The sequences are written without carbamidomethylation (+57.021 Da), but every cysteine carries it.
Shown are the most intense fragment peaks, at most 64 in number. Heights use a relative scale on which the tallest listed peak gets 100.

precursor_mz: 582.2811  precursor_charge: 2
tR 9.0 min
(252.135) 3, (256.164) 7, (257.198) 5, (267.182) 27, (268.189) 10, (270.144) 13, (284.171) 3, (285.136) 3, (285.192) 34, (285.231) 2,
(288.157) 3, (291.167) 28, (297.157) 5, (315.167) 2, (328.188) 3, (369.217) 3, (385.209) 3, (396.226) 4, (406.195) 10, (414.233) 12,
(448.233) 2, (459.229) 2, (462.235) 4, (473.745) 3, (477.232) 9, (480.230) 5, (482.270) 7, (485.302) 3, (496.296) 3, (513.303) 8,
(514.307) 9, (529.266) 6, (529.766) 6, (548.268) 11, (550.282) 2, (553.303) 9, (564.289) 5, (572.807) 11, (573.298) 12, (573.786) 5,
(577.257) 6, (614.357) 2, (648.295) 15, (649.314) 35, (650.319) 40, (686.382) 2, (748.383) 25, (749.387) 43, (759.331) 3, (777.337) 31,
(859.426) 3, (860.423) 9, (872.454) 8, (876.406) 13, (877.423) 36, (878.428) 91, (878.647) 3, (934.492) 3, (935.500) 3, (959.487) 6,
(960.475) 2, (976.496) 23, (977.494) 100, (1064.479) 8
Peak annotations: 462.24 (y4), 577.26 (y5 +D), 648.30 (y6 +A), 777.34 (y7 +E), 876.41 (y8 +V), 1064.48 (y10 +ST), 288.16 (b3 +VST), 759.33 (y7-H2O), 480.23 (y9-H2O++), 270.14 (b3-H2O), 369.22 (b4-H2O)
Best hit: VSTVEADDATR (prob. 90%)
Calculated mass: 1162.5466 Da
Error: +0.9 ppm
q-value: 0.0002
Protein match: Response regulator (BHS09_30180, A0A4Y6D2A8)
Taxon: Myxococcus xanthus
Likely interfering peptide: GKVEVTAADGSK, charge 2, m/z 581.31; its peaks: 285.19 (b3), 291.17 (y3), 406.20 (y4), 414.23 (b4), 477.23 (y5), 513.30 (b5), 548.27 (y6), 649.31 (y7), 748.38 (y8), 877.42 (y9), 976.50 (y10)

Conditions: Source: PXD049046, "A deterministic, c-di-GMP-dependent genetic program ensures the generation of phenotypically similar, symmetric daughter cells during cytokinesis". In terms of species, the sample is from Myxococcus xanthus. Experimental condition: material: cells; treatment: biotin 100 µM and cephalexin 35 µg/ml; time: 4 h; medium: 1% CTT liquid medium; extract: streptavidin enrichment of biotinylated proteins, on-bead tryptic digest. Protein cleavage by trypsin. Spectra from Orbitrap Exploris 480, fragmentation method HCD.